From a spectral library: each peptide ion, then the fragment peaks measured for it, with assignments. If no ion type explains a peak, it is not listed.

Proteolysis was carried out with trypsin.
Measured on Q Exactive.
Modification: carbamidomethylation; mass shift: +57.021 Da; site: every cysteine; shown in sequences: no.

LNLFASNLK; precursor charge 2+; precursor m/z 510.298
[906.5030, 18] = y8
[792.4630, 35] = y7
[679.3771, 68] = y6
[532.3085, 71] = y5
[461.2709, 31] = y4
[444.2430, 5] = y4-NH3
[443.2663, 20] = y4-H2O
[386.2056, 11] = int(ASNL)
[374.2399, 12] = y3
[341.2187, 9] = b3
[273.1195, 16] = int(ASN)
[261.1595, 8] = int(LF)
[260.1970, 11] = y2
[233.1651, 9] = int(LF-CO)
[228.1342, 100] = b2
[211.1073, 29] = b2-NH3
[202.0818, 10] = int(SN)
[200.1391, 30] = a2
[147.1129, 27] = y1
[130.0862, 12] = y1-NH3
[129.1024, 78] = y1-H2O
[120.0809, 51] = Imm-F
Probability: 99%

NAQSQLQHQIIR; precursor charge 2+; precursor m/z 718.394
[1122.6362, 100] = y9
[1035.6068, 28] = y8
[907.5413, 28] = y7
[794.4607, 68] = y6
[666.4009, 72] = y5
[617.3424, 63] = y10-NH3(2+)
[529.3456, 48] = y4
[314.1455, 19] = b3
[288.2034, 17] = y2
[186.0878, 28] = b2
[175.1193, 50] = y1
[158.0924, 46] = a2
[101.0717, 58] = Imm-Q
Probability: 99%